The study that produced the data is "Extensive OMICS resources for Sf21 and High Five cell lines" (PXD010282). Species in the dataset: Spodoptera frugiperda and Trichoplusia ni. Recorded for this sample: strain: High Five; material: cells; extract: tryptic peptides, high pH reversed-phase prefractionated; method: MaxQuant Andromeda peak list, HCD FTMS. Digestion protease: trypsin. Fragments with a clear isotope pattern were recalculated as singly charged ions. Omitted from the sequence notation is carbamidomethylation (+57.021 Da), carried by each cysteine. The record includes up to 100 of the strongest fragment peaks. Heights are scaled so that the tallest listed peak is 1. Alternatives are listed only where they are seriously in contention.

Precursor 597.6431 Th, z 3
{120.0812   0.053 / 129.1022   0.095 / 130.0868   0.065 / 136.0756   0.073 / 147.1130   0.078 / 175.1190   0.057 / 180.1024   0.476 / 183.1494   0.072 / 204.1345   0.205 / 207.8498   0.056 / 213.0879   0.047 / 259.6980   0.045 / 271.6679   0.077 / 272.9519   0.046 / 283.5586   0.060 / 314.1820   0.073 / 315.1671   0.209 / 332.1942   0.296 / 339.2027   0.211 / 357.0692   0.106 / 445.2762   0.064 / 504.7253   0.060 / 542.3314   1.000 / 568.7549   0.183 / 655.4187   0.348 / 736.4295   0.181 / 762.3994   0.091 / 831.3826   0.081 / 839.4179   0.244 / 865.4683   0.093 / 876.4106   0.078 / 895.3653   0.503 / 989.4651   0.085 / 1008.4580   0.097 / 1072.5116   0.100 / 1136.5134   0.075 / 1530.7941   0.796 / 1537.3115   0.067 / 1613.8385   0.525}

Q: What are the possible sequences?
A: {"IM[Oxidation]TDRDM[Oxidation]IQLPIQGK": 0.99}

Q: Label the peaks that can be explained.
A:
129.10 y1-H2O
130.09 y1-NH3
147.11 y1
204.13 y2
271.67 y5++
314.18 y3-H2O
315.17 y3-NH3
332.19 y3
339.20 internal-QLP
445.28 y4
504.73 b8++
542.33 y5
568.75 b9++
655.42 y6
839.42 y14++
895.37 b7
1008.46 b8
1072.51 b9-CH4SO
1136.51 b9
1530.79 y13
1613.84 y14-CH4SO

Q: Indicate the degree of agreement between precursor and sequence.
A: Error +0.5 ppm vs. calculated m/z 597.6428.